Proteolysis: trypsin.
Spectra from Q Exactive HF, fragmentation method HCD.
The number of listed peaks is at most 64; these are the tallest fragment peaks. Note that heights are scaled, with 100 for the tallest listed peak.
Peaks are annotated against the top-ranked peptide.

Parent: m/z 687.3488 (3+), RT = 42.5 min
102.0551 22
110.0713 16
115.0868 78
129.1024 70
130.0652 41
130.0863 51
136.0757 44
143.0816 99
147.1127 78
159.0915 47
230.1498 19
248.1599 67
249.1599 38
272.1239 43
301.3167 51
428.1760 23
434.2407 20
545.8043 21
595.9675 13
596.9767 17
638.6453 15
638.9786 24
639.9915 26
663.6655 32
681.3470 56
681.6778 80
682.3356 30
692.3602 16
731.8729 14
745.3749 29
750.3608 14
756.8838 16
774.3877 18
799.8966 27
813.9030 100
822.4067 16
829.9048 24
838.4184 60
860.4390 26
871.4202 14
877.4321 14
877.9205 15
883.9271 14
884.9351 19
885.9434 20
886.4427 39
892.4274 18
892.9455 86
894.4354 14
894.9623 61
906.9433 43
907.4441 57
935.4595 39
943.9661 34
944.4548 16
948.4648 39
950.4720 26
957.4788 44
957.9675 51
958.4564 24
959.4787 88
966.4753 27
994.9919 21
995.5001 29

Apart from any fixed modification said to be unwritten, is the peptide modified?
No modifications to list.

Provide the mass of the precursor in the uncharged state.
First m/z − 1.00728, then × 3: 2059.025 Da.

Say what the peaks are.
- y1 +K, 147.1127
- y2 +T, 248.1599
- y3 +W, 434.2407
- y11^2, 692.3602
- y12^2 +E, 756.8838
- y13^2 +Y, 838.4184
- y14^2 +L, 894.9623
- y14^3, 596.9767
- y15^2 +E, 959.4787
- y15^3, 639.9915
- y16^2 +A, 994.9919
- y16^3, 663.6655
- b2 +AA, 143.0816
- b3 +E, 272.1239
- b13^2, 745.3749
- b14^2 +H, 813.9030
- b15^2 +W, 906.9433
- b16^2 +T, 957.4788
- y1-H2O, 129.1024
- y1-NH3, 130.0863
- y2-H2O, 230.1498
- y5-H2O, 682.3356
- y13-NH3^2, 829.9048
- y14-H2O^2, 885.9434
- y14-NH3^2, 886.4427
- y15-H2O^2, 950.4720
- b16-H2O^2, 948.4648
- a2, 115.0868
- prec-H2O^3, 681.3470
- prec-NH3^3, 681.6778
- E immonium, 102.0551
- H immonium, 110.0713
- Y immonium, 136.0757
- W immonium, 159.0915
- b15^2 M+1, 907.4441
- y16^2 M+1, 995.5001

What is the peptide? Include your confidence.
AAELYERVASNREHWTK (prob. 99%)